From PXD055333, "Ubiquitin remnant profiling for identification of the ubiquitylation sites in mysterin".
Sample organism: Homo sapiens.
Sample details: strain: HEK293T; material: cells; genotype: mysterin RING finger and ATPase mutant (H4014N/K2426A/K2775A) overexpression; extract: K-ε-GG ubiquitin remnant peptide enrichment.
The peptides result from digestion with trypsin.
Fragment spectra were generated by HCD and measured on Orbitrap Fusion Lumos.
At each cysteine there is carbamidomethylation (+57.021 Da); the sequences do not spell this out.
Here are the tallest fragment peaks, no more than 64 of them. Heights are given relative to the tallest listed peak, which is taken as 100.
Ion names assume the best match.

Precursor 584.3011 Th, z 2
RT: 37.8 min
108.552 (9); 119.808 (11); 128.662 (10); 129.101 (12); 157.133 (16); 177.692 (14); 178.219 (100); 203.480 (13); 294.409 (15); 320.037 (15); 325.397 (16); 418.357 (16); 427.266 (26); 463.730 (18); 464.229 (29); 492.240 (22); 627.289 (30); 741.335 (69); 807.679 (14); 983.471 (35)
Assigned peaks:
464.229	y4
627.289	y5
741.335	y6
983.471	y7
492.240	y7++
427.266	b3
157.133	a2
Best match: LAK[GG]NYGMTR
Reliability: 99%
Competing matches: none
Modifications: a diglycine remnant of ubiquitin on K3; Error: +0.9 ppm; Explained intensity: 46%; Bond coverage: 4 of 8; Source protein: Toll-interacting protein (TOLLIP, Q9H0E2); Residues: 64-72; Taxon: Homo sapiens; Observed mass: 1166.588 Da; Order taken from the database: L1-A2, G6-R9